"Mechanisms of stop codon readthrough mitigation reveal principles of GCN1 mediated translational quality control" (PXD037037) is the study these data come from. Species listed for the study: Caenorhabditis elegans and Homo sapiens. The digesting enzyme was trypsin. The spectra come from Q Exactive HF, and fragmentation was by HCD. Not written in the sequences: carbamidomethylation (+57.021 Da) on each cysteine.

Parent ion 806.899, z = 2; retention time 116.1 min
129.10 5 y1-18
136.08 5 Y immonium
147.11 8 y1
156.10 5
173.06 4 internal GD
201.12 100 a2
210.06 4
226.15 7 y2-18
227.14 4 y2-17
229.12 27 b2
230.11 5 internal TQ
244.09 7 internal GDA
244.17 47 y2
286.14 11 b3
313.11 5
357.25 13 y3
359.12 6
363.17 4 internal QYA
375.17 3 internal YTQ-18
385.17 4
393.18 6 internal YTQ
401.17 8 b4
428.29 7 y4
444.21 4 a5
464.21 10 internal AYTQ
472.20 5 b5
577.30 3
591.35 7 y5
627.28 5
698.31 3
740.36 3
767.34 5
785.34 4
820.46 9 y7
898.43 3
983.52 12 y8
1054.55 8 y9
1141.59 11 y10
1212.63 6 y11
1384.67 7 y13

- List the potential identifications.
  DIGDASAYTQYALPK, 99%

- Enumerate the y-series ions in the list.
  y1, y2, y3, y4, y5, y7, y8, y9, y10, y11 and y13.

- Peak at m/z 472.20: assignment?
  The signal at m/z 472.20 corresponds to b5, namely the first 5 residues (DIGDA), charge 1+.

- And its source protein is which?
  Small ribosomal subunit protein eS26 (rps-26, O45499, Caenorhabditis elegans), residues 52 to 66.